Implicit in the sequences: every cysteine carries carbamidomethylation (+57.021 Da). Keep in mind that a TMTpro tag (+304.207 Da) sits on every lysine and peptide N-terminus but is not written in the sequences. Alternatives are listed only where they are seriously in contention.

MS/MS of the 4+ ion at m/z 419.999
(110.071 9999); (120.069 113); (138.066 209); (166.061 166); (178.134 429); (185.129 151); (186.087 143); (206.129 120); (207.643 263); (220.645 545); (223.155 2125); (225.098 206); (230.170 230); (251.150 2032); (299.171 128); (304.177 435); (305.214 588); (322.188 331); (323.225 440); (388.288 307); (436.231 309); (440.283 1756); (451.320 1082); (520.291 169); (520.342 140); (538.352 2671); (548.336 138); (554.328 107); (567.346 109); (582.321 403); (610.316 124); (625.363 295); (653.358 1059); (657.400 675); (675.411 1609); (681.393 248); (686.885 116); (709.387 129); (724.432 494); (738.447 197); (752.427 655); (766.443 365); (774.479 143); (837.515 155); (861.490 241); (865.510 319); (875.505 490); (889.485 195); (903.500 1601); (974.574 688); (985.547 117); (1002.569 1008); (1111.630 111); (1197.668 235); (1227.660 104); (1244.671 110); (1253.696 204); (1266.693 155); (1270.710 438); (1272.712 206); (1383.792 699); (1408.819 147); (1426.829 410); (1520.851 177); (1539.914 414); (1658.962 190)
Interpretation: HLANYVHSK - 99%
Molecular formula: C64[13C]14H123N17[15N]4O19
Share of listed intensity explained: 53%
Bond coverage: 4 of 8
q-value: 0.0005
Protein's organism: Rattus norvegicus
Measured neutral mass: 1675.967 Da
Order taken from the database: H1-Y5
Labelled peaks: immonium H at 110.071, y2 at 538.352, y3 at 675.411, b5 at 903.500, y1 at 451.320, b6 at 1002.569, a6 at 974.574, y3-H2O at 657.400, whole tag at 305.214, a5 at 875.505, internal HS at 225.098, internal LA at 185.129, y4 at 774.479, internal AN at 186.087, y2-H2O at 520.342, internal LAN at 299.171, b6-NH3 at 985.547

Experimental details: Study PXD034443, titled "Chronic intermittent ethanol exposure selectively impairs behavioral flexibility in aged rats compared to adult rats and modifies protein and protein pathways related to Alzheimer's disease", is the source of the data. This one is from Rattus norvegicus. Recorded for this sample: material: hippocampus; time: young adult (8 weeks old at start); tmt mix: ethanol gavage and water gavage rats; fraction: 14. Proteolysis was carried out with trypsin. Measured on Q Exactive HF.